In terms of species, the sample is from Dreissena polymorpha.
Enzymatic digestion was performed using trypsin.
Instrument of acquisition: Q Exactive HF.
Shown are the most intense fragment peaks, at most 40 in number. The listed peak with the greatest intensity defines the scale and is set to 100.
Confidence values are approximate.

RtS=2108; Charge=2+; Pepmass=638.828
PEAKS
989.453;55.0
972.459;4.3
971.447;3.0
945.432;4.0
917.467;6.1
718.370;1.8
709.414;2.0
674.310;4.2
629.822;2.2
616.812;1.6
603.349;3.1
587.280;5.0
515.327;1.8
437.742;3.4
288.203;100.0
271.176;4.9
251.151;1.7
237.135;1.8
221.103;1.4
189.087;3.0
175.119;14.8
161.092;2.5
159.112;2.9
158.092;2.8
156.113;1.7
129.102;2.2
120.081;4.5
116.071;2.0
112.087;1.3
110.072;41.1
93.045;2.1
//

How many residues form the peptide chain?
A total of 11 residues.

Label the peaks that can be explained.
{"y1 +R": 175.119, "y2 +I": 288.203, "y5 +ISD": 603.349, "y6 +D": 718.370, "y7++ +R": 437.742, "b2 +TS": 189.087, "b6": 674.310, "b9 +ISD": 989.453, "y1-NH3": 158.092, "y2-NH3": 271.176, "b9-H2O": 971.447, "a2": 161.092, "precursor-H2O++": 629.822, "imm(R-NH3)": 112.087}

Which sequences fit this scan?
TSVDRDISDIR - confident, 99%